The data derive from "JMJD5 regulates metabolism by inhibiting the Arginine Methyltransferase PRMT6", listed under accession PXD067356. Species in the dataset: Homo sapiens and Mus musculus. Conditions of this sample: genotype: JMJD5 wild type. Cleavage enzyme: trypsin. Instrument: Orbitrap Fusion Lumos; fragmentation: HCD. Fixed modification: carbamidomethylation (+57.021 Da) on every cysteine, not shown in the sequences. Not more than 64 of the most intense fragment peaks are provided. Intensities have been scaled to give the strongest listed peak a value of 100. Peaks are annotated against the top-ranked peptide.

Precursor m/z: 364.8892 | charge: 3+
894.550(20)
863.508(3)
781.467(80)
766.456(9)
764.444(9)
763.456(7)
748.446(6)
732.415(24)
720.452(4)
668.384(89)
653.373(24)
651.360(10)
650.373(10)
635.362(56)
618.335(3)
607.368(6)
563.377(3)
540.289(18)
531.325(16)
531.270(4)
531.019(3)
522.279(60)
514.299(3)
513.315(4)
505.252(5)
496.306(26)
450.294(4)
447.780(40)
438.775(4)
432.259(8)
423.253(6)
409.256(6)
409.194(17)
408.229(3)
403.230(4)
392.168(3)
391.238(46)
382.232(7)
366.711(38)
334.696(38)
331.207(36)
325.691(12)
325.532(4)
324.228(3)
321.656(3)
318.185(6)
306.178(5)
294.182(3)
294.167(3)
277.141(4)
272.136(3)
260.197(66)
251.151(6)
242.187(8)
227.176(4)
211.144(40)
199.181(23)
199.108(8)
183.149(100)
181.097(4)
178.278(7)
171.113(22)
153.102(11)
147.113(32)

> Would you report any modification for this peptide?
Nope.

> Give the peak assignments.
147.113 → y1
171.113 → a2
181.097 → b2-18
183.149 → PI-28 internal
199.108 → b2
199.181 → II-28 internal
211.144 → PI internal
227.176 → II internal
242.187 → y2-18
251.151 → IH internal
260.197 → y2
272.136 → RD internal
294.167 → HR internal
294.182 → b3-18
324.228 → PII internal
325.691 → y5-18^2
331.207 → y8^3
334.696 → y5^2
382.232 → y6-18^2
391.238 → y6^2
408.229 → b7-18^2
409.194 → HRD internal
438.775 → y7-18^2
447.780 → y7^2
496.306 → y8^2
513.315 → y4-18
514.299 → y4-17
522.279 → IHRD internal
531.325 → y4
650.373 → y5-18
651.360 → y5-17
668.384 → y5
732.415 → PIIHRD internal
763.456 → y6-18
764.444 → y6-17
781.467 → y6
894.550 → y7

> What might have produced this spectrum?
TPIIHRDLK
Assignment confidence: almost certain, 99%